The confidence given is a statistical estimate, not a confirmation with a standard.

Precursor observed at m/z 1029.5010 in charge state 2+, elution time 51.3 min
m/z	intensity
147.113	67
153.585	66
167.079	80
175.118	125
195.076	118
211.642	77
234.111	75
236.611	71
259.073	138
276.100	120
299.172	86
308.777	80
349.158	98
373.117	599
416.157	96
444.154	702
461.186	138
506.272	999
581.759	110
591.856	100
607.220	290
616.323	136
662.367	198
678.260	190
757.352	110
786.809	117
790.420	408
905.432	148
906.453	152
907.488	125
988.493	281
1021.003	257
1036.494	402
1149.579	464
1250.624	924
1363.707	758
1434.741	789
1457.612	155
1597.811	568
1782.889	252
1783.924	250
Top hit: QM[Oxidation]NAYALTLMDQGVPFSR
Confidence in the match: high
Elemental formula: C89H140N24O28S2
Share of listed intensity explained: 75%
Bond coverage: 12 of 17
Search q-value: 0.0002
Protein: Acyl-CoA dehydrogenase, C-terminal domain protein (HMP0721_1528, E6MHP3)
Position in protein: 296-313
Stretches of unproven order: Q1-M2, N3-A4, G13-V14, P15-S17
Annotation: y1 at 175.118 | y4 at 506.272 | y6 at 662.367 | y7 at 790.420 | y8 at 905.432 | y9 at 1036.494 | y10 at 1149.579 | y11 at 1250.624 | y12 at 1363.707 | y13 at 1434.741 | y14 at 1597.811 | y16 at 1782.889 | b2 at 276.100 | b4 at 461.186 | b2-NH3 at 259.073 | b3-NH3 at 373.117 | b4-NH3 at 444.154 | b5-NH3 at 607.220 | b6-NH3 at 678.260

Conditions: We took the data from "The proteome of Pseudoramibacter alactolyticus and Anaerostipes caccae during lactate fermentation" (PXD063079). The study covers Anaerostipes caccae and Pseudoramibacter alactolyticus. Conditions of this sample: material: cells; time: mid-exponential phase. Digest: trypsin. Precursors were fragmented using HCD; instrument: Q Exactive.